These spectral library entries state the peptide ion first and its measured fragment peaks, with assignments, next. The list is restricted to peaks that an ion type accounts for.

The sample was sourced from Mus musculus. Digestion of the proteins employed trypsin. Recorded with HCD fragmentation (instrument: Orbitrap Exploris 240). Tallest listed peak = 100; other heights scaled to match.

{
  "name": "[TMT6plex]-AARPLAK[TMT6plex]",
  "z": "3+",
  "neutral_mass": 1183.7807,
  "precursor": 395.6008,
  "MZ": [112.087, 230.170, 256.163, 264.676, 301.207, 304.689, 329.227, 372.244, 376.275, 442.797, 447.312, 511.318, 560.397, 657.449, 721.456],
  "i": [12, 52, 4, 28, 14, 18, 7, 17, 100, 7, 73, 65, 20, 40, 6],
  "ion": ["imm R-NH3", "tag ion", "b3-NH3++", "b3++", "b1", "b4-NH3++", "y4++", "b2", "y1", "y6++", "y2", "b3-NH3", "y3", "y4", "b5-NH3"]
}
Confidence: 99%

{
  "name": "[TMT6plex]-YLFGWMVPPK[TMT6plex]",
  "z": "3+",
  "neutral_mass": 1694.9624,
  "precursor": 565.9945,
  "MZ": [120.081, 159.091, 230.170, 237.168, 244.108, 285.694, 365.239, 376.275, 393.233, 473.328, 506.316, 570.380, 653.385, 710.406, 868.491, 896.486, 999.532, 1027.531],
  "i": [30, 42, 36, 19, 4, 36, 5, 72, 18, 100, 22, 79, 24, 86, 39, 50, 9, 15],
  "ion": ["imm F", "imm W", "tag ion", "y2++", "int. GW", "y3++", "a1", "y1", "b1", "y2", "b2", "y3", "b3", "b4", "a5", "b5", "a6", "b6"]
}
Confidence: 99%

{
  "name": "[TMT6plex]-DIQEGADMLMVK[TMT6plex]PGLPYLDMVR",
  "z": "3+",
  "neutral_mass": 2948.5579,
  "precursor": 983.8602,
  "MZ": [175.119, 230.170, 345.197, 405.228, 430.286, 458.281, 489.234, 586.340, 715.382, 759.438, 772.404, 843.441, 874.494, 893.454, 895.483, 958.467, 972.521, 996.557, 1029.062, 1063.562, 1089.507, 1160.614, 1202.592, 1273.176, 1333.632, 1432.702, 1517.871],
  "i": [27, 73, 32, 40, 9, 16, 7, 22, 18, 14, 9, 8, 8, 30, 40, 52, 8, 11, 11, 11, 24, 100, 20, 8, 18, 14, 12],
  "ion": ["y1", "tag ion", "b1", "y3", "a2", "b2", "int. PYLD", "b3", "b4", "y11++", "b5", "b6", "y13++", "y7", "b12++", "b7", "b14++", "y15++", "b15++", "y9", "b8", "y10", "b9", "b19++", "b10", "b11", "y11"]
}
Confidence: 99%

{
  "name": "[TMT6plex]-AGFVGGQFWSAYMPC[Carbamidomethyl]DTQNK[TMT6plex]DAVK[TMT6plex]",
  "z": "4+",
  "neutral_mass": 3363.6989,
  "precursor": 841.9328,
  "MZ": [120.081, 136.075, 159.091, 230.169, 235.107, 322.140, 376.275, 505.296, 546.380, 578.645, 604.365, 661.389, 681.410, 718.408, 738.923, 818.471, 818.937, 846.466, 858.956, 867.465, 932.986, 993.534, 1014.517, 1050.035, 1093.552, 1337.682],
  "i": [100, 28, 46, 35, 8, 5, 34, 9, 17, 6, 18, 8, 17, 8, 10, 8, 7, 53, 6, 82, 16, 39, 10, 6, 7, 5],
  "ion": ["imm F", "imm Y", "imm W", "tag ion", "int. AY", "int. SAY", "y1", "b3", "y3", "y11+++", "b4", "b5", "y8++", "b6", "y9++", "a7", "y10++", "b7", "y11-NH3++", "y11++", "y12++", "b8", "y13++", "y14++", "y15++", "b11"]
}
Confidence: 99%

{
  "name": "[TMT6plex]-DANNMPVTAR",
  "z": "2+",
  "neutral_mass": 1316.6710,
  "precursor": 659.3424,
  "MZ": [112.087, 145.097, 158.092, 169.133, 173.092, 175.119, 197.128, 229.130, 230.170, 246.156, 280.165, 298.176, 330.177, 345.197, 347.203, 388.239, 416.234, 526.297, 530.277, 543.324, 616.325, 644.320, 650.337, 650.831, 674.364, 747.365, 758.336, 771.381, 775.360, 788.406, 872.414, 885.425, 902.451, 971.484, 973.487],
  "i": [8, 7, 13, 10, 14, 66, 11, 6, 37, 9, 10, 13, 15, 40, 7, 7, 15, 21, 23, 32, 14, 100, 10, 29, 12, 29, 5, 5, 85, 12, 7, 6, 13, 16, 82],
  "ion": ["imm R-NH3", "int. TA-CO", "y1-NH3", "int. PV-CO", "int. TA", "y1", "int. PV", "y2-NH3", "tag ion", "y2", "int. PVT-H2O", "int. PVT", "y3-NH3", "b1", "y3", "a2", "b2", "y5-NH3", "b3", "y5", "a4", "b4", "precursor-H2O++", "precursor-NH3++", "y6", "a5", "b5-NH3", "y7-NH3", "b5", "y7", "b6", "y8-NH3", "y8", "b7", "y9"]
}
Confidence: 99%